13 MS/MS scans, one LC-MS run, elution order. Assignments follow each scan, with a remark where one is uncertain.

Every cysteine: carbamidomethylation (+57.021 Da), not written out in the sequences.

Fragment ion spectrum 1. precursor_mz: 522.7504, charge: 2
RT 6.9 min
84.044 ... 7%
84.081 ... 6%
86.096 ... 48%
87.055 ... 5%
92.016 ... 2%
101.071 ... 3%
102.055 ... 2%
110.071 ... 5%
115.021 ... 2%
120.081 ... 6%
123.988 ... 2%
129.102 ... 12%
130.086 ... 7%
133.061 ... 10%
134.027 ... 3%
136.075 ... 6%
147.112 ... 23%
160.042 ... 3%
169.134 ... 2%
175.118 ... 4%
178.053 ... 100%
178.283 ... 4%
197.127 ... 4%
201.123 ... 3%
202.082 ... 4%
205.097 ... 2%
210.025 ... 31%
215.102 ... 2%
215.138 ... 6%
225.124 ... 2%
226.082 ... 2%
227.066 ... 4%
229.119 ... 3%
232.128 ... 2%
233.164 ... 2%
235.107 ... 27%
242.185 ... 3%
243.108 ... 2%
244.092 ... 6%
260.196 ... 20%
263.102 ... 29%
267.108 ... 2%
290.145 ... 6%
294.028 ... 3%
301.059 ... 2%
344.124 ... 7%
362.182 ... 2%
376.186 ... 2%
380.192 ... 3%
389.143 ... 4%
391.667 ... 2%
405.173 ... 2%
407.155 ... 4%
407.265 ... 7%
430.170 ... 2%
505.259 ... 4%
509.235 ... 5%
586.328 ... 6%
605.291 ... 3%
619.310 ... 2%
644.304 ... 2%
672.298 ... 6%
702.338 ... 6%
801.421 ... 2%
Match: IDNPTVDDR
How sure: likely, 75%
Not ruled out: none close
Labelled peaks:
86.096 imm. L/I
87.055 imm. N
175.118 y1
201.123 a2
229.119 b2
290.145 y2
405.173 y3
605.291 y5
702.338 y6

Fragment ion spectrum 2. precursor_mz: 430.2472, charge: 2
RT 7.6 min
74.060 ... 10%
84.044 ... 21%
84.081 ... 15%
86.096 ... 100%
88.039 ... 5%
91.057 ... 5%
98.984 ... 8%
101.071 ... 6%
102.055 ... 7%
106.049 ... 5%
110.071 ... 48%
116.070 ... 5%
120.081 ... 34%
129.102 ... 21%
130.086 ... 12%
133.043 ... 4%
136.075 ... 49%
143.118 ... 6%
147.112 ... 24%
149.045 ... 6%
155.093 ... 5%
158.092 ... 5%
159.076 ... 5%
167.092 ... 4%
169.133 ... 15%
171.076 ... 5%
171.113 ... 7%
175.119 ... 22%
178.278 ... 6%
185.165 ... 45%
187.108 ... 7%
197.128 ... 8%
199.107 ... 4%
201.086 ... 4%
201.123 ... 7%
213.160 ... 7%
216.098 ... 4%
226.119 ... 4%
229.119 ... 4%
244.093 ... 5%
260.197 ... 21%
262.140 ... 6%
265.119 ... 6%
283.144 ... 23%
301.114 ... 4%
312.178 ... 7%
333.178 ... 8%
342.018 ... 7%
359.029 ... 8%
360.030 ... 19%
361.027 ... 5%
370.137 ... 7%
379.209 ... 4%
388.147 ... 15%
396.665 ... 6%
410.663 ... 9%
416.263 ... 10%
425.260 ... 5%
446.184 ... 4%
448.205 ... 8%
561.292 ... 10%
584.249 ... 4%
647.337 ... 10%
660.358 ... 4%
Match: LVSGAGDIK
How sure: unlikely, 30%
Not ruled out: none close
Labelled peaks:
84.081 imm. K-NH3
86.096 imm. L/I
88.039 imm. D
129.102 y1-H2O
130.086 y1-NH3
147.112 y1
185.165 a2
213.160 b2
216.098 internal SGA
244.093 internal AGD
260.197 y2
301.114 internal GAGD
647.337 y7

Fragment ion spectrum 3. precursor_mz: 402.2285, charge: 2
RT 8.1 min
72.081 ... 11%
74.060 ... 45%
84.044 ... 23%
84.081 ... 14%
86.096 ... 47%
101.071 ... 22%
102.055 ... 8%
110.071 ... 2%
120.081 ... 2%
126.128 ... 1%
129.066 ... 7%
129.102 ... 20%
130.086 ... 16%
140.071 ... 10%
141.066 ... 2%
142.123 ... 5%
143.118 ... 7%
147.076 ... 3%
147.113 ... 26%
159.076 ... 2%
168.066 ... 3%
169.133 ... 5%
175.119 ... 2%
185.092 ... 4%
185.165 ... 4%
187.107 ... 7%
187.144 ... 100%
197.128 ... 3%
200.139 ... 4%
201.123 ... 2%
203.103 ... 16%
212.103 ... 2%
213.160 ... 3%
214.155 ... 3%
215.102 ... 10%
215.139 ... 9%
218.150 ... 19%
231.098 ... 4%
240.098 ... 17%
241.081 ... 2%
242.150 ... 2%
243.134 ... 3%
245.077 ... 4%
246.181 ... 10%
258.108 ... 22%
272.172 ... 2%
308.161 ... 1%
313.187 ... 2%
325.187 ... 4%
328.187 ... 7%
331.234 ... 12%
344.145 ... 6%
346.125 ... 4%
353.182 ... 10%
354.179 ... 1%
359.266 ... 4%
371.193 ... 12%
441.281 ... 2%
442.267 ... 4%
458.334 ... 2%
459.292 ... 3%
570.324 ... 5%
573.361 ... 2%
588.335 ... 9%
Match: TEDVLVK
How sure: possible, 60%
Not ruled out: ETDVVLK, unlikely, 5%
Another sequence also explains some of the peaks.
Labelled peaks for the leading candidate:
72.081 imm. V
74.060 a1
84.044 imm. E-H2O
84.081 imm. K-NH3
86.096 imm. L/I
102.055 imm. E
129.102 y1-H2O
130.086 y1-NH3
147.113 y1
203.103 a2
231.098 b2
246.181 y2
328.187 internal DVL
344.145 internal EDV
346.125 b3
359.266 y3
458.334 y4
573.361 y5

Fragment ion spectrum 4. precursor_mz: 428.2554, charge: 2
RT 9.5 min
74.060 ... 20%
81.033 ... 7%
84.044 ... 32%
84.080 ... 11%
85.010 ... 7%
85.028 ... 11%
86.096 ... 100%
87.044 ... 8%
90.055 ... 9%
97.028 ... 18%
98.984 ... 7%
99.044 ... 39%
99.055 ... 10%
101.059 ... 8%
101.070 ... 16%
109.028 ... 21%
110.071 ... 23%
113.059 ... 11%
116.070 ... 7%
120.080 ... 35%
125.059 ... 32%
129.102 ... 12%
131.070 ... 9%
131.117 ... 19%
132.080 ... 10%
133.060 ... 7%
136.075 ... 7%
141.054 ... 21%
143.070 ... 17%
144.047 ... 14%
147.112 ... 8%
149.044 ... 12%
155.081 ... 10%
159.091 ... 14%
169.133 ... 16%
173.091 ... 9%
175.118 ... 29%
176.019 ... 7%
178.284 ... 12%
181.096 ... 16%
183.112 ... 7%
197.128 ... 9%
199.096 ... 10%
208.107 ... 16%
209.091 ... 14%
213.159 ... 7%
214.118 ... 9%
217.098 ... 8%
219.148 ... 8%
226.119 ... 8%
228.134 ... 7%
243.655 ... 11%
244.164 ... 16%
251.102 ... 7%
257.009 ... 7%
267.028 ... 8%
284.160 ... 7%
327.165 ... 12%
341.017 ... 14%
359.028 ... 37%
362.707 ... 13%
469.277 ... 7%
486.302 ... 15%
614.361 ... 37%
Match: IQGAPTIR
How sure: unlikely, 30%
Not ruled out: none close
Labelled peaks:
74.060 imm. T
84.044 imm. Q-NH3
86.096 imm. L/I
101.070 imm. Q
175.118 y1
226.119 internal GAP
243.655 y4++
327.165 internal GAPT
362.707 y7-H2O++
469.277 y4-NH3
486.302 y4
614.361 y6

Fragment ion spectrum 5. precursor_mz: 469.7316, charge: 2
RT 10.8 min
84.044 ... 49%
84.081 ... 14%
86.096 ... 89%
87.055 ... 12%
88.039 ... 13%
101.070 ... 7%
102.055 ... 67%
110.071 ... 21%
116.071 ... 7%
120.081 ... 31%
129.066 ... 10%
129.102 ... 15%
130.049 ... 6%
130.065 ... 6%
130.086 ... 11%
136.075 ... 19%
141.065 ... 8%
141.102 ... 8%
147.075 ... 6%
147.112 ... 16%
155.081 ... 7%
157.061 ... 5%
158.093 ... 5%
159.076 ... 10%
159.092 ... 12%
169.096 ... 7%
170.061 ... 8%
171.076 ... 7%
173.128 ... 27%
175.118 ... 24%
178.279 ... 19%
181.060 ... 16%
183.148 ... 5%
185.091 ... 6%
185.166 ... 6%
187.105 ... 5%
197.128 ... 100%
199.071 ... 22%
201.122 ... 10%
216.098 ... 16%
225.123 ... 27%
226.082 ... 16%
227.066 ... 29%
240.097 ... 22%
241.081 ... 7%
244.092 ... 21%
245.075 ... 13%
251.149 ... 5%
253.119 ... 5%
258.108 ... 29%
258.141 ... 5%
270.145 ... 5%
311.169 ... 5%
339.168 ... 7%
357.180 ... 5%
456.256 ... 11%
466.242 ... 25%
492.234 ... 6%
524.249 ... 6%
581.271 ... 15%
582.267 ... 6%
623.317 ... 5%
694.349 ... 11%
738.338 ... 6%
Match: SIDVGYER
How sure: possible, 60%
Not ruled out: none close
Labelled peaks:
84.044 imm. E-H2O
86.096 imm. L/I
88.039 imm. D
102.055 imm. E
136.075 imm. Y
158.093 y1-NH3
173.128 a2
175.118 y1
201.122 b2
524.249 y4
623.317 y5
738.338 y6

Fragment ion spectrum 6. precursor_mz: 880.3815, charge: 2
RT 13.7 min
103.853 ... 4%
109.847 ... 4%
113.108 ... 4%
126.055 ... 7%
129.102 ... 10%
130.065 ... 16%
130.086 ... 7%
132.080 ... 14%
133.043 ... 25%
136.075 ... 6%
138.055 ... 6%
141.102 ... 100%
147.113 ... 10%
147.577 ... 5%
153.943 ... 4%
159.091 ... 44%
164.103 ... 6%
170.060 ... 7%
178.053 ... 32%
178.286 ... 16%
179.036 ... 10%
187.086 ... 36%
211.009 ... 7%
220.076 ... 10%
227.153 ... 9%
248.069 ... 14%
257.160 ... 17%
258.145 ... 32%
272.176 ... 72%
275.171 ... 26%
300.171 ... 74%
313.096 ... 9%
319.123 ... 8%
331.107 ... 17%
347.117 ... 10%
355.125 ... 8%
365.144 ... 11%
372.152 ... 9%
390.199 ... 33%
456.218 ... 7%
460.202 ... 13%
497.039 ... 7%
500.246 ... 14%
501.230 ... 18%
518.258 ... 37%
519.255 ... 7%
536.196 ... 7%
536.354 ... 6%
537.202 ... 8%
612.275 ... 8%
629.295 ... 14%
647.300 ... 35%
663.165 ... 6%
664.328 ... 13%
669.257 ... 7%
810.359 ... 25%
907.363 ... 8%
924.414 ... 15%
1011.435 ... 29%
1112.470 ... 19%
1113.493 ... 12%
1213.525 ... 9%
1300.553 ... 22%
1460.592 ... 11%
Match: LWCSTTSNYEQDQK
How sure: confident, 99%
Not ruled out: none close
Modifications: only the fixed ones | Monoisotopic mass: 1758.7519 Da | Precursor error: -2.0 ppm | Explained intensity: 63% | Bonds covered: 12 of 13 | Species: Homo sapiens | Peptide ends: one end was not made by the enzyme | Order not fixed by the main ion series: L1-W2
Labelled peaks:
129.102 y1-H2O
130.086 y1-NH3
133.043 imm. C(cam)
136.075 imm. Y
147.113 y1
159.091 imm. W
220.076 internal CS-CO
248.069 internal CS
257.160 y2-H2O
258.145 y2-NH3
272.176 a2
275.171 y2
300.171 b2
319.123 internal WC-CO
347.117 internal WC
365.144 internal SNY
372.152 internal QDQ
390.199 y3
460.202 b3
500.246 y4-H2O
501.230 y4-NH3
518.258 y4
536.196 internal YEQD
629.295 y5-H2O
647.300 y5
810.359 y6
924.414 y7
1011.435 y8
1112.470 y9
1213.525 y10
1300.553 y11
1460.592 y12

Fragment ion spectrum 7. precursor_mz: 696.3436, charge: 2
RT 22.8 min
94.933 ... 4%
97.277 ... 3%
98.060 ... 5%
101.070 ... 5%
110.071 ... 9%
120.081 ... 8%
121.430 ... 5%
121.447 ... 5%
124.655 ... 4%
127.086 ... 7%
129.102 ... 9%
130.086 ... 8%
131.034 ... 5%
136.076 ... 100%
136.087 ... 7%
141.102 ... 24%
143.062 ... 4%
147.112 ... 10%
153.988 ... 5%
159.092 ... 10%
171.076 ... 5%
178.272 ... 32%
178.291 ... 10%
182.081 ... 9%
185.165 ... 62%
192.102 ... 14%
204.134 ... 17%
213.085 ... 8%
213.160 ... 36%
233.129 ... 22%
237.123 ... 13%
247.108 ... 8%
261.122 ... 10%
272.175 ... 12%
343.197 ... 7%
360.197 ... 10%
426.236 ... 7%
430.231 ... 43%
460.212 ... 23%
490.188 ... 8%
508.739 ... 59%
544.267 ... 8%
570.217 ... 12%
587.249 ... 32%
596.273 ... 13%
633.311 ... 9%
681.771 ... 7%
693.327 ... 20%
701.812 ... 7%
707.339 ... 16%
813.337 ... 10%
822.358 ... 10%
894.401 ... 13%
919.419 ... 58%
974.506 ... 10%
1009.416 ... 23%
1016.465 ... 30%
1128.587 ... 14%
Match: LVYPPDYNPEGK
How sure: confident, 99%
Not ruled out: none close
Modifications: none | Monoisotopic mass: 1390.6769 Da | Precursor error: -3.0 ppm | Explained intensity: 59% | Bonds covered: 9 of 11 | Species: Homo sapiens | Peptide ends: one end was not made by the enzyme | Order not fixed by the main ion series: L1-V2, P9-E10
Labelled peaks:
129.102 y1-H2O
130.086 y1-NH3
136.076 imm. Y
147.112 y1
185.165 a2
204.134 y2
213.085 internal PD
213.160 b2
233.129 internal YP-CO
261.122 internal YP
430.231 y4
460.212 y8++
508.739 y9++
544.267 y5
587.249 internal PPDYN
707.339 y6
822.358 y7
919.419 y8
1016.465 y9

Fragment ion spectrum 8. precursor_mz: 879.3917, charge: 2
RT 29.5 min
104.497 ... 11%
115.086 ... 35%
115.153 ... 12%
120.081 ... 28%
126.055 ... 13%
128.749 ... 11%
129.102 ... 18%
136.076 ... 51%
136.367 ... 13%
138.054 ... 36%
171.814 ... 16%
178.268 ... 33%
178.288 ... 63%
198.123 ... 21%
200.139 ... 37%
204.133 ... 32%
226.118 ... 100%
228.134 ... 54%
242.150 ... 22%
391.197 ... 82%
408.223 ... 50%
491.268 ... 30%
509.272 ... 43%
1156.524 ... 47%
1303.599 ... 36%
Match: NDPQFGTSCEITGFGK
How sure: probable, 90%
Not ruled out: none close
Modifications: only the fixed ones | Monoisotopic mass: 1756.7726 Da | Precursor error: -2.2 ppm | Explained intensity: 38% | Bonds covered: 5 of 15 | Species: Homo sapiens | Peptide ends: one end was not made by the enzyme | Order not fixed by the main ion series: N1-Q4, G6-I11, G13-F14, G15-K16
Labelled peaks:
120.081 imm. F
129.102 y1-H2O
204.133 y2
391.197 y4-NH3
408.223 y4
509.272 y5
1156.524 y11
1303.599 y12

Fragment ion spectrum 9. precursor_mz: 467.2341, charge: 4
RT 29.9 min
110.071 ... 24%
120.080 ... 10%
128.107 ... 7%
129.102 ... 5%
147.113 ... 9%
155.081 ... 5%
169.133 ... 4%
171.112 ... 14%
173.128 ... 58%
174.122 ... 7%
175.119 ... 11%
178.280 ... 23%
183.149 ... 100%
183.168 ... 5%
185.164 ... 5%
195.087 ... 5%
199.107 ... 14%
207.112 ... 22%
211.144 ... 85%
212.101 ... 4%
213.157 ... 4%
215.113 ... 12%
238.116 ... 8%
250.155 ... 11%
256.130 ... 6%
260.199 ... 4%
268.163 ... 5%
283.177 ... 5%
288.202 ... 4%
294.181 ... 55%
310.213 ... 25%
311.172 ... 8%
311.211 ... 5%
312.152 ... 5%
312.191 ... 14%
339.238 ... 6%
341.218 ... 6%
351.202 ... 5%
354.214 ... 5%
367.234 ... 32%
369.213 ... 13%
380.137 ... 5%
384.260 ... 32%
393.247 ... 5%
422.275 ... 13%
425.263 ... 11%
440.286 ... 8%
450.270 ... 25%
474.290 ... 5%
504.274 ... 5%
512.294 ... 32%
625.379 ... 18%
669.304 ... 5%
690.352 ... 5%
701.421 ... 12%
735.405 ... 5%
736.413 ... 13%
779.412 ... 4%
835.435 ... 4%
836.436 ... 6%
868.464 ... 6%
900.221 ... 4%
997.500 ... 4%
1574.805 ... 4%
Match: SIEMHGTLEDQLSHLR
How sure: probable, 90%
Not ruled out: none close
Modifications: none | Monoisotopic mass: 1864.9101 Da | Precursor error: -1.5 ppm | Explained intensity: 22% | Bonds covered: 7 of 15 | Species: Homo sapiens | Peptide ends: one end was not made by the enzyme | Order not fixed by the main ion series: S1-L8, D10-Q11
Labelled peaks:
110.071 imm. H
173.128 a2
175.119 y1
288.202 y2
312.152 b3-H2O
425.263 y3
512.294 y4
625.379 y5
669.304 b12-NH3++
736.413 y6-NH3
868.464 y7
997.500 y8

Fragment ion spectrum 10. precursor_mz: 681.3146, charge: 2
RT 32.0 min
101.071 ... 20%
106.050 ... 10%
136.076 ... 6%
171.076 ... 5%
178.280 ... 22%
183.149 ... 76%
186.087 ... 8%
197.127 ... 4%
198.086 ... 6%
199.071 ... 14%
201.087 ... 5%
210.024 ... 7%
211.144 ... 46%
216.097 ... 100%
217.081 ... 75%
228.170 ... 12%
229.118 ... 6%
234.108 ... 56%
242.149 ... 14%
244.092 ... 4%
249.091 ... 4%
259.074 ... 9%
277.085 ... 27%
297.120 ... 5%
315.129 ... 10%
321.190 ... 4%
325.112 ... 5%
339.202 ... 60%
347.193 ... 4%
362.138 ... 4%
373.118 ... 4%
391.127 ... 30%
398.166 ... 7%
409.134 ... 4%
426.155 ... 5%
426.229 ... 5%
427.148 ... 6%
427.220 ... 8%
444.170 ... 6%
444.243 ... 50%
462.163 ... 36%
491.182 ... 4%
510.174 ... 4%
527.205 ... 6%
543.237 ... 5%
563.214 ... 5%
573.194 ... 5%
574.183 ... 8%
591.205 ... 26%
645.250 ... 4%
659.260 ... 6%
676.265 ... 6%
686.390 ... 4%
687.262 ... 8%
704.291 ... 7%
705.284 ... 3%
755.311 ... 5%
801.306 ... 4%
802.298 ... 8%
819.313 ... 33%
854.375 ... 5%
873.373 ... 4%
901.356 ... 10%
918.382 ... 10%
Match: M(ox)ENAELDVPIQS
How sure: confident, 99%
Not ruled out: none close
Modifications: oxidation on M1 | Monoisotopic mass: 1360.6180 Da | Precursor error: -2.5 ppm | Explained intensity: 84% | Bonds covered: 10 of 11 | Species: Homo sapiens | Peptide ends: one end was not made by the enzyme | Order not fixed by the main ion series: M1-E2
Labelled peaks:
101.071 imm. Q
106.050 y1
183.149 internal PI-CO
186.087 internal NA
197.127 internal VP
201.087 internal AE
211.144 internal PI
216.097 y2-H2O
217.081 y2-NH3
229.118 internal LD
234.108 y2
242.149 internal IQ
244.092 internal EN
249.091 a2
259.074 b2-H2O
277.085 b2
297.120 internal ENA-H2O
315.129 internal ENA
339.202 internal PIQ
347.193 y3
373.118 b3-H2O
391.127 b3
398.166 b4-CH4SO
426.229 y4-H2O
427.220 y4-NH3
444.170 internal ENAE
444.243 y4
462.163 b4
527.205 b5-CH4SO
563.214 a5
573.194 b5-H2O
574.183 b5-NH3
591.205 b5
687.262 b6-NH3
704.291 b6
801.306 b7-H2O
819.313 b7
901.356 b8-NH3
918.382 b8

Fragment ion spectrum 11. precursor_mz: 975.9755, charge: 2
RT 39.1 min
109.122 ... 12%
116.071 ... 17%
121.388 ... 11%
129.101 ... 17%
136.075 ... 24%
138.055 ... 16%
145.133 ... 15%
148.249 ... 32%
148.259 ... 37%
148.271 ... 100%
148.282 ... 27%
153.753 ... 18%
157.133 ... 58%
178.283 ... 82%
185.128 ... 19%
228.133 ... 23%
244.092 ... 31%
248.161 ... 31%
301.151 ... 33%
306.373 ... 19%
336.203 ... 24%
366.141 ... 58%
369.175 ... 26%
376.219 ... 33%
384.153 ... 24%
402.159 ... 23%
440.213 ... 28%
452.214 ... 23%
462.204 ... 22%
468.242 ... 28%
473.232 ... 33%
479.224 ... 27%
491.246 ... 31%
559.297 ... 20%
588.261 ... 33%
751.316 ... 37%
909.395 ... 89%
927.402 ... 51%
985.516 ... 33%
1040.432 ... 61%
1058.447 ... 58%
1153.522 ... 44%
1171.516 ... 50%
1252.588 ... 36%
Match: unidentified

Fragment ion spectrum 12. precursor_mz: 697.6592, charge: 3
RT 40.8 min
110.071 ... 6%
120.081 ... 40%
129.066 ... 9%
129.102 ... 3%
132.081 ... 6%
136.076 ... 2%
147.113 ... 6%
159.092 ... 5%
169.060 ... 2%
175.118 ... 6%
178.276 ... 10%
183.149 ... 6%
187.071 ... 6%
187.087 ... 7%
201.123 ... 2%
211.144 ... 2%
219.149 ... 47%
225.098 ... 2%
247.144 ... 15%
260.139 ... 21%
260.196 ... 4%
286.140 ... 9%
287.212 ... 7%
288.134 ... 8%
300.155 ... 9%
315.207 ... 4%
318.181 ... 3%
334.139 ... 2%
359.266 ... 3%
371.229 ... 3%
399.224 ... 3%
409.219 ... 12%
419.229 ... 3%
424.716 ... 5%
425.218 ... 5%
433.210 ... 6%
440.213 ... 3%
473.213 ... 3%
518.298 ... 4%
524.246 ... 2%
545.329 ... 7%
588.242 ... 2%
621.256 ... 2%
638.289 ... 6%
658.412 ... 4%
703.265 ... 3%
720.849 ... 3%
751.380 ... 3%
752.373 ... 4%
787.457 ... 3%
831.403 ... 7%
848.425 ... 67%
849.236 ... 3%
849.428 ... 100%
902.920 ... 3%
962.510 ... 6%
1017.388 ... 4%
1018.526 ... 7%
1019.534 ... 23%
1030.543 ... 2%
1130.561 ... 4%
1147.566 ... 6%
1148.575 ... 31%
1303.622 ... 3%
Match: TWFTDHSDAGADELGEVIK
How sure: confident, 98%
Not ruled out: none close
Modifications: none | Monoisotopic mass: 2089.9593 Da | Precursor error: -1.7 ppm | Explained intensity: 19% | Bonds covered: 10 of 18 | Species: Homo sapiens | Peptide ends: one end was not made by the enzyme | Order not fixed by the main ion series: T1-W2, F3-D5, S7-A9, G10-D12, G15-E16
Labelled peaks:
110.071 imm. H
120.081 imm. F
129.102 y1-H2O
147.113 y1
159.092 imm. W
260.139 a2
260.196 y2
288.134 b2
359.266 y3
545.329 y5
658.412 y6
720.849 y14++
787.457 y7
1030.543 y10
1303.622 y13

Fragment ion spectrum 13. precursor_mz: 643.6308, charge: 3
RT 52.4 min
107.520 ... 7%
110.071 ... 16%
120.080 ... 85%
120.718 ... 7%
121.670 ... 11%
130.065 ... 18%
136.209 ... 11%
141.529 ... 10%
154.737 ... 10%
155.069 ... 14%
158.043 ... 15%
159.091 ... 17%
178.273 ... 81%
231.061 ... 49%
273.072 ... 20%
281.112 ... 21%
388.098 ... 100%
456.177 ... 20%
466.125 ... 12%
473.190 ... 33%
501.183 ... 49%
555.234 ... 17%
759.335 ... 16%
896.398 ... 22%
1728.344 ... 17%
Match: YDTEHLHPDLWQIFD
How sure: possible, 60%
Not ruled out: none close
Labelled peaks:
110.071 imm. H
120.080 imm. F
159.091 imm. W
281.112 y2
759.335 b6
896.398 b7

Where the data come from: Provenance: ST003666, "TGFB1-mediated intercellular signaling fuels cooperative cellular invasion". Sample: Homo sapiens. Conditioned media from leader and follower cultures; label-free LC-MS/MS proteomics on Orbitrap Fusion Lumos, searched against human UniProtKB/Swiss-Prot. Experimental condition: material: conditioned medium; strain: leader subpopulation. The protease used was trypsin. Note that the data were acquired on Thermo Orbitrap Fusion Lumos Tribrid with HCD fragmentation.